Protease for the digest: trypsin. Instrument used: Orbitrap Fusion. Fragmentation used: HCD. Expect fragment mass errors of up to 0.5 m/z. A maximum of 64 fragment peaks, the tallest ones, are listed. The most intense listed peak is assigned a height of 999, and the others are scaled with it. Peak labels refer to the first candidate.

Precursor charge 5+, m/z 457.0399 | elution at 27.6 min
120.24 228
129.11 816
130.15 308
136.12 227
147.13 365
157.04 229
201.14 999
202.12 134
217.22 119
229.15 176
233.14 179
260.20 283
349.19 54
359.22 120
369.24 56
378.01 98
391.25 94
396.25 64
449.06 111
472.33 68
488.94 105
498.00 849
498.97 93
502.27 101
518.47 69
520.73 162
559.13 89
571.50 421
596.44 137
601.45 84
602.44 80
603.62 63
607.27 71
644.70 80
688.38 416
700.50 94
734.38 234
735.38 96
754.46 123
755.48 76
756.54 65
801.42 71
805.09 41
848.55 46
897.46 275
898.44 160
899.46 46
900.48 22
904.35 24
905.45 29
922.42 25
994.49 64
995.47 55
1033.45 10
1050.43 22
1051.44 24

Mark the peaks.
y1 at 147.13, y2 at 260.20, y3 at 359.22, y4 at 472.33, y7 at 754.46, y7++ at 378.01, y14+++ at 559.13, b5 at 607.27, b11++ at 700.50, b14++ at 848.55, b15++ at 905.45, y1-H2O at 129.11, immonium F at 120.24, immonium Y at 136.12, y7 isotope at 755.48

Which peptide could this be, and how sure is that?
SDFKEYEKEQDKPANLVLK 99%

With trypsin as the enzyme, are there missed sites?
Count: 2. Location: after K4 and K8.

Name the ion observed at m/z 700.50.
The m/z 700.50 peak is b11++, meaning the first 11 residues (SDFKEYEKEQD), charge 2+.

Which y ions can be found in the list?
y1, y2, y3, y4, y7 and y14.

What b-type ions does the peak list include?
b5, b11, b14 and b15.